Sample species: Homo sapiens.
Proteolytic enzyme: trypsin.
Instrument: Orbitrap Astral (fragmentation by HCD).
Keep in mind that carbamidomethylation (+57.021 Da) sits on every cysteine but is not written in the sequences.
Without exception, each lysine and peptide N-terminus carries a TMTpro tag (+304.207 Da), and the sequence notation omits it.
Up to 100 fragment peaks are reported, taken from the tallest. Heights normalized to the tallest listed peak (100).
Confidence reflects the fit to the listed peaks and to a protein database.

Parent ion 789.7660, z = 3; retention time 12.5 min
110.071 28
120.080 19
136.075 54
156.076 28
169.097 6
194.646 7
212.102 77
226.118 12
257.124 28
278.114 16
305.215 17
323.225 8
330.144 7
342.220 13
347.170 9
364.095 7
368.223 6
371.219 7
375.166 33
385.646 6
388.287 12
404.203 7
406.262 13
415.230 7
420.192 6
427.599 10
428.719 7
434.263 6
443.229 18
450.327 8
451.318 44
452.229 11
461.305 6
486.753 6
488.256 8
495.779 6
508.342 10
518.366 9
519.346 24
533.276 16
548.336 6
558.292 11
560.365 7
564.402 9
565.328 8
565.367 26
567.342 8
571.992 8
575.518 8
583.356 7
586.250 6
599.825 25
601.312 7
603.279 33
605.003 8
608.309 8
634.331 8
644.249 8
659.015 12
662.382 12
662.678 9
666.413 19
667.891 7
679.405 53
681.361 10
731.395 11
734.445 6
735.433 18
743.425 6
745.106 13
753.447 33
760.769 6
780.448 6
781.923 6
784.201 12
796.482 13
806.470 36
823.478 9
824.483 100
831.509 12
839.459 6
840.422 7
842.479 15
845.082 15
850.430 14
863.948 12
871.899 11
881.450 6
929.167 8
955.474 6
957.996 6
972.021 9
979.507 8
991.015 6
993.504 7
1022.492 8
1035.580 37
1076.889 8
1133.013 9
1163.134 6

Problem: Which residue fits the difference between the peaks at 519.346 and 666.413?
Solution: The residue mass of phenylalanine (F) is 147.068, which matches the gap of 147.067.

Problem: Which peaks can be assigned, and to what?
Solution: immonium F (120.08), immonium Y (136.08), tag ion (305.22), internal PNY (375.17), b1+ (406.26), y1+ (451.32), b2+ (519.35), y2-NH3+ (548.34), y2+ (565.37), internal PNYLD (603.28), y3-NH3+ (662.38), b3+ (666.41), y3+ (679.41), b4-H2O+ (735.43), b4+ (753.45), b5-H2O+ (806.47), b5+ (824.48), b7+ (1035.58)

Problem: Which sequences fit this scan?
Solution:
  TIFSAPNYLDVYNNK (99%)

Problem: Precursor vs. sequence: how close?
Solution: Theoretical m/z 789.7662; mass error -0.2 ppm.